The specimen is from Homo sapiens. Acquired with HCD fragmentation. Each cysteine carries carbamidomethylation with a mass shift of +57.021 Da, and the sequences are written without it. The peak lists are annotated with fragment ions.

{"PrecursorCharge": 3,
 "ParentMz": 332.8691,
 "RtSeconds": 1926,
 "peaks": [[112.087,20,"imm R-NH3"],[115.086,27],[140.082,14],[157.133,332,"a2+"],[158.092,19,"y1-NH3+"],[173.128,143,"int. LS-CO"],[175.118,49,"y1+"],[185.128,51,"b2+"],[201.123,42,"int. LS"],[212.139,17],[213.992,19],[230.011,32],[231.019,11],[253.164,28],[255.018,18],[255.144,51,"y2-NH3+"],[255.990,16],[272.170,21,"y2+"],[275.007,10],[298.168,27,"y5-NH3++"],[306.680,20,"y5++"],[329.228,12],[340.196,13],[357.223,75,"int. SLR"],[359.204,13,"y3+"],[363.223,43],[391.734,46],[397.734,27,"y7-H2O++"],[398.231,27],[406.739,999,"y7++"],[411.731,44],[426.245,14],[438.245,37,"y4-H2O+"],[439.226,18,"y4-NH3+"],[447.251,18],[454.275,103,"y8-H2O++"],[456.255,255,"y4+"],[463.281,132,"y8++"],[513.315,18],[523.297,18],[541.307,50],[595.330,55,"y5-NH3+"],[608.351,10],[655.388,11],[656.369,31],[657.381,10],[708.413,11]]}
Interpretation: ALSLRPSPR
Conf.: 0.99
Modified residues: none; Theoretical neutral mass: 995.5876 Da; Bond coverage: 7 of 8; Species: Homo sapiens; Stretches of unproven order: S3-L4